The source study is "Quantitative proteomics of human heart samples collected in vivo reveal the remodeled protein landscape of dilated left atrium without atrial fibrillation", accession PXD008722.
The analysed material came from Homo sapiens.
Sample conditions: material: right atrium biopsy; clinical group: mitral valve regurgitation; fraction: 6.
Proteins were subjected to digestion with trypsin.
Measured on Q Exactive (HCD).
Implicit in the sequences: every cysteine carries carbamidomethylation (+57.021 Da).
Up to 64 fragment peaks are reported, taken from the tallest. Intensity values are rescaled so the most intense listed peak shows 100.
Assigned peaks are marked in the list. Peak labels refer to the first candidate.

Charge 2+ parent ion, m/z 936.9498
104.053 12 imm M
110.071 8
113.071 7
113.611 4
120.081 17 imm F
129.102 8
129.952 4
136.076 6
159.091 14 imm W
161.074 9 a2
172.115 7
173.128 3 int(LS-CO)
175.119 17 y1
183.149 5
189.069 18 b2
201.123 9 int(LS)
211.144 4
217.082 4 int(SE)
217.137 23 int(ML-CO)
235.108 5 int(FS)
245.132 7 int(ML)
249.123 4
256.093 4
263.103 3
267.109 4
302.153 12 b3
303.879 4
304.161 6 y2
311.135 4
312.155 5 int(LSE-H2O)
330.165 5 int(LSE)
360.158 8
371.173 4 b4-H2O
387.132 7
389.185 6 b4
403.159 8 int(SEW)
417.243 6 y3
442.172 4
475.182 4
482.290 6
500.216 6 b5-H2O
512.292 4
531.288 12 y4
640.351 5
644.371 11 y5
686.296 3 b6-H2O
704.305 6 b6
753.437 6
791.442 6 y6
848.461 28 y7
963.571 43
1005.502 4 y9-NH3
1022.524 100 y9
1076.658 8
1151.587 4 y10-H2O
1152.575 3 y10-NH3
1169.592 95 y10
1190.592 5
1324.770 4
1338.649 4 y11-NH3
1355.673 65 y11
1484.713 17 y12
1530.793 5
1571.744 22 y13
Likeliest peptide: GMLSEWFSSGFLNLER (0.99)
Modifications: none
Calculated mass: 1871.8876 Da
Precursor error: -1.4 ppm
Bonds covered: 13 of 15